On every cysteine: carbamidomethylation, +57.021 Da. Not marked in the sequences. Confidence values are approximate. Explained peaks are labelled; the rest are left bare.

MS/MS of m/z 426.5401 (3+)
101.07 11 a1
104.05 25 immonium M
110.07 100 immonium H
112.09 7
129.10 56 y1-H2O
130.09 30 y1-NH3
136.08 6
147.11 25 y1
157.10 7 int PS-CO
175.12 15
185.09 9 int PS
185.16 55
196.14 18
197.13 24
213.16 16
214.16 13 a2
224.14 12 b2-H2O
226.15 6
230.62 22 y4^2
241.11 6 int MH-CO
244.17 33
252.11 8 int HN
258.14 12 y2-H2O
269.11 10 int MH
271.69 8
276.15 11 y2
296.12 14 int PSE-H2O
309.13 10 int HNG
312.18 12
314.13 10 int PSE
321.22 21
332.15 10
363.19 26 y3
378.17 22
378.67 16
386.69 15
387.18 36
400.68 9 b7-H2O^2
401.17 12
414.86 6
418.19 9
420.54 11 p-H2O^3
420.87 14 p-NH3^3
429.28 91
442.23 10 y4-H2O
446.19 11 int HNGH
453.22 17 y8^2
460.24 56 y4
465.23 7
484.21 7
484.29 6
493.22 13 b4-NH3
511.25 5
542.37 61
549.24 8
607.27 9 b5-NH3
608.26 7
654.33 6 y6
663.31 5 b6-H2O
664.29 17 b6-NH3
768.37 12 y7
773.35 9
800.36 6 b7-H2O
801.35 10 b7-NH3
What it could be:
- QLMHNGHPSEK [very high, 99%]
PTMs: none | Elemental formula: C53H84N18O17S | Calculated monoisotopic mass: 1276.5983 Da | Mass error: +0.2 ppm | Bond coverage: 7 of 10 | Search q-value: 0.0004 | Species: Mus musculus | Precursor neutral mass: 1276.598 Da | Stretches of unproven order: Q1-M3, G6-H7

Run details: The sample was taken from Mus musculus. Recorded for this sample: strain: PWK/PhJ; material: heart. The protein sample was treated with trypsin for digestion. The measurements used Orbitrap Exploris 480 as the mass spectrometer and HCD for fragmentation.